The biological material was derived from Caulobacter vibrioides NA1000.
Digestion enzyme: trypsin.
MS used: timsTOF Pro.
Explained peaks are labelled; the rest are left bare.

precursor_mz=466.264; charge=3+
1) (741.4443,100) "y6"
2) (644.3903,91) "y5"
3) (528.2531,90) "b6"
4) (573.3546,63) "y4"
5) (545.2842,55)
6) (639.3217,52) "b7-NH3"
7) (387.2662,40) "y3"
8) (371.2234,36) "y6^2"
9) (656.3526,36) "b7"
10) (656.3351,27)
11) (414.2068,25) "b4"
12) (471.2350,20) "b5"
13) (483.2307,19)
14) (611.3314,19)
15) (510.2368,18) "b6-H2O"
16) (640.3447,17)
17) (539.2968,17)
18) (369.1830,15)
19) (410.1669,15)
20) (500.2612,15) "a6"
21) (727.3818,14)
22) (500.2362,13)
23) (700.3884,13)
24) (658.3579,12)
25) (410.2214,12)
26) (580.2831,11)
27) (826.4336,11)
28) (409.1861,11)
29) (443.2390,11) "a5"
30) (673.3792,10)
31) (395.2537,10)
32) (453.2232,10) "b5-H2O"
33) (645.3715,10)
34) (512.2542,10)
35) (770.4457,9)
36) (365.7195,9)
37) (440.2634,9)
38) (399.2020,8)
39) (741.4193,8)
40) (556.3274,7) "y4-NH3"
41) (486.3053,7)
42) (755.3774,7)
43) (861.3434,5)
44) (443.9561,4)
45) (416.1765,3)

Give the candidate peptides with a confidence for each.
RAGEGGKPAWLVR
Estimated confidence: 99%
Runners-up: n/a

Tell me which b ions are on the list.
b4, b5, b6 and b7.

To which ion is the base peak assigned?
m/z 741.4443 represents y6, namely the last 6 residues (PAWLVR), charge 1+.